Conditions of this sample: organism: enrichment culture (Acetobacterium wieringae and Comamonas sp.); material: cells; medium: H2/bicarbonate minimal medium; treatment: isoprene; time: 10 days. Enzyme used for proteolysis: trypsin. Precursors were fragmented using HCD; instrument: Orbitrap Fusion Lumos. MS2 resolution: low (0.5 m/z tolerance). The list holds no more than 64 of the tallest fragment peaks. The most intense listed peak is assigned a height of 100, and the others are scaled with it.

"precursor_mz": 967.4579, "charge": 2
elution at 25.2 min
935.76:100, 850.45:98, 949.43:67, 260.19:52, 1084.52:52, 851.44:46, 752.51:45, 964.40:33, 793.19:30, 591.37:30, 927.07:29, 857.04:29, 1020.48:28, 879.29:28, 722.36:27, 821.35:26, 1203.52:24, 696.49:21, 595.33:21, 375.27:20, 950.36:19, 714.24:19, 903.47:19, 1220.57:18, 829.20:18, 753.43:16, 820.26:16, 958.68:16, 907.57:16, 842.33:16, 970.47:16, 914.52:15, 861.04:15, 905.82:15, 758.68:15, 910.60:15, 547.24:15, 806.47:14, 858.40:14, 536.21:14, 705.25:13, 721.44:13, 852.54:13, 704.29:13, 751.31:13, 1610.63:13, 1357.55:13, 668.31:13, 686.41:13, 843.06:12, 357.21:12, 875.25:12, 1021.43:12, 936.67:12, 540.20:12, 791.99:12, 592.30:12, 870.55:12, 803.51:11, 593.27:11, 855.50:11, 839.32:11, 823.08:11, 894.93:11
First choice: ITGM[Oxidation]TGHQQNPGTGYDLK
Conf.: almost certain, 99%
Elemental formula: C81H128N24O29S
Monoisotopic mass: 1932.9000 Da
Mass error: +0.7 ppm
Intensity explained: 36%
Backbone bonds with an ion: 10 of 17
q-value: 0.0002
Measured neutral mass: 1932.901 Da
Order taken from the database: I1-G6, G14-Y15, L17-K18
Annotated peaks: y2 at 260.19 | y3-H2O at 357.21 | y3 at 375.27 | b11++ at 591.37 | y5 at 595.33 | a7 at 686.41 | y6 at 696.49 | b7 at 714.24 | y7 at 753.43 | b8 at 842.33 | y8 at 850.45 | y8 M+1 at 851.44 | precursor-H2O++ at 958.68 | y9 at 964.40 | b9 at 970.47 | b10 at 1084.52 | y11 or b12-H2O at 1220.57 | y12 at 1357.55